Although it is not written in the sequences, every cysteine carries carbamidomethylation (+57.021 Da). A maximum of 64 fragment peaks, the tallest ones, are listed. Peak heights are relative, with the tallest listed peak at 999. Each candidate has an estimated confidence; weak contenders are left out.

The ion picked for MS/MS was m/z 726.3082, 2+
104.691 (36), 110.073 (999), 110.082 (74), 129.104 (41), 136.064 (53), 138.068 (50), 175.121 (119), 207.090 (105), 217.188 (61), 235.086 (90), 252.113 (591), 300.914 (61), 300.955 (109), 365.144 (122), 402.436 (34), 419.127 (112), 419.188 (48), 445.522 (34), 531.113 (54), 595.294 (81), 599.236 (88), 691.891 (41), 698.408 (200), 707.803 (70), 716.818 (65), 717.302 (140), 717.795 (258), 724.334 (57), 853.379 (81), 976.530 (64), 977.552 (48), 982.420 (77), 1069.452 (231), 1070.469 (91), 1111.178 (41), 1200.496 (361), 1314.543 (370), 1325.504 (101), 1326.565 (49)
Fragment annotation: {"y1 +R": 175.121, "y4 +YQE": 595.294, "y5 +E": 724.334, "y6 +E": 853.379, "y7 +E": 982.420, "y8 +S": 1069.452, "y9 +M": 1200.496, "y10 +N": 1314.543, "b2 +HN": 252.113, "b5 +MSE": 599.236, "b2-17": 235.086, "b3-18": 365.144, "p-18^2+": 717.302, "p-17^2+": 717.795, "H immonium": 110.073}
Possible sequences:
  HNMSEEEYQER (0.99)
PTMs: none
Precursor mass error: +16.2 ppm
Explained intensity: 69%
Taxon: Brochothrix thermosphacta

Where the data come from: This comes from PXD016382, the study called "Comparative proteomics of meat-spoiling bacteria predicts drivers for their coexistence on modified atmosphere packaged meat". Conditions of this sample: material: bacterial cells; medium: meat simulation medium; time: exponential growth phase. Peptides were produced with trypsin as the protease. Acquired on Q Exactive HF-X with HCD.